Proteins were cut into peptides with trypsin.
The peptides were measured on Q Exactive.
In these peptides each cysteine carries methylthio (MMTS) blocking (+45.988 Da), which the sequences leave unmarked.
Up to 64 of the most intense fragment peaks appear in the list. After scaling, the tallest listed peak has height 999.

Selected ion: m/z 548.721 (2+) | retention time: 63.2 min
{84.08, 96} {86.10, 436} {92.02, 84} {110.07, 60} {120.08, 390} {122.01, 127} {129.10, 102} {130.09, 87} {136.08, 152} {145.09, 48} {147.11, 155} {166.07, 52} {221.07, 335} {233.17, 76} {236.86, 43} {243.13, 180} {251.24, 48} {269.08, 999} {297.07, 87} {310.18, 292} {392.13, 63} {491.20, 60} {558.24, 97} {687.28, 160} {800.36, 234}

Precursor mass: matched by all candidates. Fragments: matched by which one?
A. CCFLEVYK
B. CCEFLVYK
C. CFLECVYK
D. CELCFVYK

C, which is CFLECVYK.

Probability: 99%
Ion assignments: a(2) at 269.08 | immonium L/I at 86.10 | immonium F at 120.08 | y(2) at 310.18 | y(6) at 800.36 | internal-LE at 243.13 | y(5) at 687.28 | y(1) at 147.11 | immonium Y at 136.08 | a(1) at 122.01 | y(1)-H2O at 129.10 | y(4) at 558.24 | immonium K-NH3 at 84.08 | y(1)-NH3 at 130.09 | b(2) at 297.07 | internal-LECV at 491.20